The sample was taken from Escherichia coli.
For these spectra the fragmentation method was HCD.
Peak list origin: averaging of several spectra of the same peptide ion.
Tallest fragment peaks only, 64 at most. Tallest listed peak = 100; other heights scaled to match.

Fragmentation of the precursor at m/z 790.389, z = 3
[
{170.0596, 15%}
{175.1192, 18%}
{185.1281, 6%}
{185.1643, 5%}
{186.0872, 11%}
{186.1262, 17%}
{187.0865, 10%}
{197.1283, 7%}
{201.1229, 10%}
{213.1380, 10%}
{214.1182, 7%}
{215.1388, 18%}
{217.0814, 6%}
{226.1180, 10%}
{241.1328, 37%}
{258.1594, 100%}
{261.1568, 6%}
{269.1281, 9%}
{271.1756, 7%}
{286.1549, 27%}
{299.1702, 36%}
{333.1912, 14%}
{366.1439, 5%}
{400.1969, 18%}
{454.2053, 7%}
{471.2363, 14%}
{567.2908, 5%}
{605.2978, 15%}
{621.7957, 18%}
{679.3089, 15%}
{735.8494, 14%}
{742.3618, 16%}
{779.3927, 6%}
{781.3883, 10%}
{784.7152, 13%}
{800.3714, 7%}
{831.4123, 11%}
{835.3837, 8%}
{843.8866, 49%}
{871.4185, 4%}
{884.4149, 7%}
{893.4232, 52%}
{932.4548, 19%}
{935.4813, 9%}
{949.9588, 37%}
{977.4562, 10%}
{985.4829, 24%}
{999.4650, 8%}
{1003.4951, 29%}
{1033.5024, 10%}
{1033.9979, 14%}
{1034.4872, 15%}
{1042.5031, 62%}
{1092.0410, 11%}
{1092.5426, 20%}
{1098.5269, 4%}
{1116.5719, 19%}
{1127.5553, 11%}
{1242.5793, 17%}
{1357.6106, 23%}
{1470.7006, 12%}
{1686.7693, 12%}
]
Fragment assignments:
AL internal	185.1281
NA internal	186.0872
VN-CO internal	186.1262
VN internal	214.1182
SE internal	217.0814
a2	258.1594
b2	286.1549
NAL internal	299.1702
y2	333.1912
b3	400.1969
b4-NH3	454.2053
b4	471.2363
b5-NH3	567.2908
y5	605.2978
y10(2+)	621.7957
y11(2+)	679.3089
y12(2+)	735.8494
y6	742.3618
parent-NH3(3+)	784.7152
y13(2+)	800.3714
y14(2+)	843.8866
y15-H2O(2+)	884.4149
y15(2+)	893.4232
y16(2+)	949.9588
y17(2+)	985.4829
y8	999.4650
y18-H2O(2+)	1033.5024
y18-NH3(2+)	1033.9979
y18-NH3(2+) 13C	1034.4872
y18(2+)	1042.5031
y19(2+)	1092.0410
y19(2+) 13C	1092.5426
y11	1357.6106
y12	1470.7006
y14	1686.7693
Likeliest peptide: WVNALVSELN[Deamidated]DKEQHGSQWK
Conf.: 99%
Monoisotopic mass: 2368.1448 Da; Species: Escherichia coli; Residues whose order the peaks leave open: D11-K12, E13-Q14, G16-Q18, W19-K20